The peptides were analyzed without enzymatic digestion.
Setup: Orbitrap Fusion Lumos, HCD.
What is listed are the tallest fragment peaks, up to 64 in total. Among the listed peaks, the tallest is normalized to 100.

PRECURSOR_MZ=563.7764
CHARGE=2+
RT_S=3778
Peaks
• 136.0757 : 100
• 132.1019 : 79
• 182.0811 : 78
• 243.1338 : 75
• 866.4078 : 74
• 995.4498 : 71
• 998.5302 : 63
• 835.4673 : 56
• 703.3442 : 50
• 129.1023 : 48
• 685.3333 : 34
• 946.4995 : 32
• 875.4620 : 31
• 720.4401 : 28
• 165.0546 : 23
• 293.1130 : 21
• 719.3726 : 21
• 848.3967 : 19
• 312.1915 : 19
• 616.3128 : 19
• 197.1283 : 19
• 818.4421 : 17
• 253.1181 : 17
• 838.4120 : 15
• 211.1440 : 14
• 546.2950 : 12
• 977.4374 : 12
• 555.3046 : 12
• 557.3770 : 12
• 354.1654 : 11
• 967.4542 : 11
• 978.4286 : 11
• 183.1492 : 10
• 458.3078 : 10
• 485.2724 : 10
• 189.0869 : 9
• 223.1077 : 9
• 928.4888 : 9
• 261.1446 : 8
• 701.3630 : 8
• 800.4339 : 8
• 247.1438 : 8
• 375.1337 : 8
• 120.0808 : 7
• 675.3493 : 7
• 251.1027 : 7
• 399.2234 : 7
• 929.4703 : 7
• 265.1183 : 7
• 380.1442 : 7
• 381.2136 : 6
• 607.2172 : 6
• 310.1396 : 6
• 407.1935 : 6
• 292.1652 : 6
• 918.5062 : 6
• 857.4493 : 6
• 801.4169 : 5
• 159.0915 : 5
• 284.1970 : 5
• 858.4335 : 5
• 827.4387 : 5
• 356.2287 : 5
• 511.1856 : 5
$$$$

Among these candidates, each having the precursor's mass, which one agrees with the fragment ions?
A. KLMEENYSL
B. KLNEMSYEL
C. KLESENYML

Answer: B
The b and y ion matches total 2 for A, 8 for B and 2 for C.

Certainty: 0.99
Interpreted peaks:
- 136.0757: Y immonium
- 132.1019: y1
- 243.1338: y2-H2O
- 866.4078: b7
- 995.4498: b8
- 703.3442: b6
- 685.3333: b6-H2O
- 293.1130: int YE
- 848.3967: b7-H2O
- 616.3128: b5
- 838.4120: a7
- 977.4374: b8-H2O
- 967.4542: a8
- 978.4286: b8-NH3
- 485.2724: b4
- 223.1077: int SY-CO
- 261.1446: y2
- 375.1337: int NEM
- 675.3493: a6
- 251.1027: int SY
- 265.1183: int YE-CO
- 380.1442: int SYE
- 356.2287: b3
- 511.1856: int EMSY